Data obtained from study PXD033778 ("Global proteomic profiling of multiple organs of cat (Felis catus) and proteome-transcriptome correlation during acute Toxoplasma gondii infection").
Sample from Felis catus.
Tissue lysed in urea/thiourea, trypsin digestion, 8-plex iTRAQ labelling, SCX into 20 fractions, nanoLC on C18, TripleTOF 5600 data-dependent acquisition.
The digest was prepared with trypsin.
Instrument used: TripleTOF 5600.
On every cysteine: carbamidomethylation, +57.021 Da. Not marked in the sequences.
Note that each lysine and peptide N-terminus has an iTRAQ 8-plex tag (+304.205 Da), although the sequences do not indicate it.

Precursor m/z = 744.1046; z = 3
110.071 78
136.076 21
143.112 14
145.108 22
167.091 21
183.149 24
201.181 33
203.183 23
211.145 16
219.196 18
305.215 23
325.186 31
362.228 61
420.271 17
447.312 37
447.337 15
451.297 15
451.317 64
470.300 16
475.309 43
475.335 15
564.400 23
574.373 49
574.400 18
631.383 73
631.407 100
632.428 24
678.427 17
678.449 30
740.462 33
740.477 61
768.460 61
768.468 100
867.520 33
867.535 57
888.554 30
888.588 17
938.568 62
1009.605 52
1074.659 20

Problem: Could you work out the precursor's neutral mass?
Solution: By the relation M = (m/z − 1.00728) × 3, M is 2229.292 Da.

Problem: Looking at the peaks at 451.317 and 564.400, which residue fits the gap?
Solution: It works out to 113.083, which fits leucine or isoleucine (L/I) (residue mass 113.084).

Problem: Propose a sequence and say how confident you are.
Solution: GIVGHVAAFGEPLNIK - 99%

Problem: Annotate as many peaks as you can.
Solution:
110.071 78 Imm-H
136.076 21 ?
143.112 14 ?
145.108 22 ?
167.091 21 ?
183.149 24 int(PL-CO)
201.181 33 ?
203.183 23 ?
211.145 16 int(PL)
219.196 18 ?
305.215 23 ?
325.186 31 int(PLN)
362.228 61 b1
420.271 17 ?
447.312 37 ?
447.337 15 ?
451.297 15 ?
451.317 64 y1
470.300 16 ?
475.309 43 b2
475.335 15 ?
564.400 23 y2
574.373 49 ?
574.400 18 ?
631.383 73 ?
631.407 100 b4
632.428 24 ?
678.427 17 ?
678.449 30 y3
740.462 33 ?
740.477 61 ?
768.460 61 ?
768.468 100 b5
867.520 33 ?
867.535 57 b6
888.554 30 ?
888.588 17 y5
938.568 62 b7
1009.605 52 b8
1074.659 20 y7

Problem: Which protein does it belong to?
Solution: Phosphodiesterase (PDE5A, A0ABI7XKT9), residues 218 to 233.

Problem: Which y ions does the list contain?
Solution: y1, y2, y3, y5 and y7.

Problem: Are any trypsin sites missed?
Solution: Zero.